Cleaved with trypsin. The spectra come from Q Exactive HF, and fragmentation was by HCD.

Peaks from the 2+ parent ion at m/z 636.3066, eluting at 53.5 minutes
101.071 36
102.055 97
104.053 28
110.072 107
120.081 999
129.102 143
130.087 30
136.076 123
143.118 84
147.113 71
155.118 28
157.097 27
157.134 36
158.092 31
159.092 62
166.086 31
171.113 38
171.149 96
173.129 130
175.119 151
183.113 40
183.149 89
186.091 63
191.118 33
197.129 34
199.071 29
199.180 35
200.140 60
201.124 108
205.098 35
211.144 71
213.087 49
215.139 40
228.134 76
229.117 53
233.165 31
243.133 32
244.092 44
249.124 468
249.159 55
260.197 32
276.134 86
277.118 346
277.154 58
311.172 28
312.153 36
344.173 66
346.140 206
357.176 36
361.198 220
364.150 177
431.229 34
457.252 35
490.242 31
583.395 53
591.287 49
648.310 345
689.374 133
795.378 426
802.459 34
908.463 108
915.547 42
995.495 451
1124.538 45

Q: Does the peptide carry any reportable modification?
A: None.

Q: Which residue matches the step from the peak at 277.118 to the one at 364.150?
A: Taking the difference yields 87.032, in agreement with serine (S), residue mass 87.032.

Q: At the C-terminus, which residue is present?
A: R, that is, arginine.

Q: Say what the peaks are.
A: y1 +R 175.12 | y2 +W 361.20 | y3 +E 490.24 | y4 +T 591.29 | y5 +G 648.31 | y6 +F 795.38 | y7 +L 908.46 | y8 +S 995.50 | y9 +E 1124.54 | b2 +FE 277.12 | b3 +S 364.15 | y1-NH3 158.09 | y2-NH3 344.17 | b3-H2O 346.14 | a2 249.12 | int SL-CO 173.13 | int SL-H2O 183.11 | int SL 201.12 | int FG 205.10 | imm. E 102.06 | imm. F 120.08 | imm. W 159.09

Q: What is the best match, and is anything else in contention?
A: FESLFGTEWR (prob. 0.99)